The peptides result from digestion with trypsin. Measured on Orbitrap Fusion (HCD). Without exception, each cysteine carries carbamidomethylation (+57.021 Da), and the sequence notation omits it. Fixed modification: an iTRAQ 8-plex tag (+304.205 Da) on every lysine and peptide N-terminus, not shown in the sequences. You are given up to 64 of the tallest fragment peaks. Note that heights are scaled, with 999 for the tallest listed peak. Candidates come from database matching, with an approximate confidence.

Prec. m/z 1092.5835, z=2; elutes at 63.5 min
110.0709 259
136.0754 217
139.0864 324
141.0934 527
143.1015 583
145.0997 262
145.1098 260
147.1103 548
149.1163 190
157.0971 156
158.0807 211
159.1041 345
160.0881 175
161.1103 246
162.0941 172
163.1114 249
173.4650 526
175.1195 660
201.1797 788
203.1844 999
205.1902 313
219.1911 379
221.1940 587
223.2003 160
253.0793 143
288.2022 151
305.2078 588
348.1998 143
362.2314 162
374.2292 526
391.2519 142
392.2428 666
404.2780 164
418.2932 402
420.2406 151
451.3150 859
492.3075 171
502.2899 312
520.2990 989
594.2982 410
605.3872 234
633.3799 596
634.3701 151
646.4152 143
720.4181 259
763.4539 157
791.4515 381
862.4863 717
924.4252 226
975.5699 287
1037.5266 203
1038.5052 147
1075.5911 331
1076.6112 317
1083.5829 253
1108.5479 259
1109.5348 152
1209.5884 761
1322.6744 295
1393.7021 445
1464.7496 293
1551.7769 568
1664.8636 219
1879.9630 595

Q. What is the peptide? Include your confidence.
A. SQLSAAITALNSESNFAR [firm]

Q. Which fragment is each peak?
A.
175.12 y1
594.30 y5
924.43 y8
1108.55 y10
1209.59 y11
1322.67 y12
1393.70 y13
1464.75 y14
1551.78 y15
1664.86 y16
392.24 b1
520.30 b2
633.38 b3
720.42 b4
791.45 b5
862.49 b6
975.57 b7
1076.61 b8
502.29 b2-18
492.31 a2
605.39 a3
1083.58 precursor-18^2